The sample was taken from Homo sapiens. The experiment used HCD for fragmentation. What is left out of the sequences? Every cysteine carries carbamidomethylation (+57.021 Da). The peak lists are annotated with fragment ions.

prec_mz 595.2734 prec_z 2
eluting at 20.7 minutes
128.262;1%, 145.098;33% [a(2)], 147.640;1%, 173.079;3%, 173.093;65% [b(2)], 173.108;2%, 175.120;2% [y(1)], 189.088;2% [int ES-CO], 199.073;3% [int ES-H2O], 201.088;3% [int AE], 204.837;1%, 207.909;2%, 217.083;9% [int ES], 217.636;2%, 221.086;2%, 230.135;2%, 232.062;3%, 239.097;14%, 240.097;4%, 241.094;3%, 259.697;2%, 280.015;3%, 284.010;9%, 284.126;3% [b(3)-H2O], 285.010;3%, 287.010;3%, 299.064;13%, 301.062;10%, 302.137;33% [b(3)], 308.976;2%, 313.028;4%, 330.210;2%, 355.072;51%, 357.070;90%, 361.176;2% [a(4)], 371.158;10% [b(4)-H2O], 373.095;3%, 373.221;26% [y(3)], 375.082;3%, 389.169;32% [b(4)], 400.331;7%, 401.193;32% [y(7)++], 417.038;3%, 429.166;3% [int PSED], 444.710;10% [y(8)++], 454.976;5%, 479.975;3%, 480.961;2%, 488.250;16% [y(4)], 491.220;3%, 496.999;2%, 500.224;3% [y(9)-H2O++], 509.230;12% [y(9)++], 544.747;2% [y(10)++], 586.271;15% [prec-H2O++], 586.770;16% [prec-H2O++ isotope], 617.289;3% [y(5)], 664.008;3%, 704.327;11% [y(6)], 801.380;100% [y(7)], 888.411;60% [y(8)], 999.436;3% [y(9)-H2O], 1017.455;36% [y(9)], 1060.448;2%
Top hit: TAESPSEDPTR (confidence 99%)
Modified residues: none | Precursor error: +5.4 ppm | Share of listed intensity explained: 67% | Bond coverage: 9 of 10 | Protein match: Coagulation factor XI (F11, P03951) | Residues: 62-72 | Organism: Homo sapiens | Precursor neutral mass: 1188.532 Da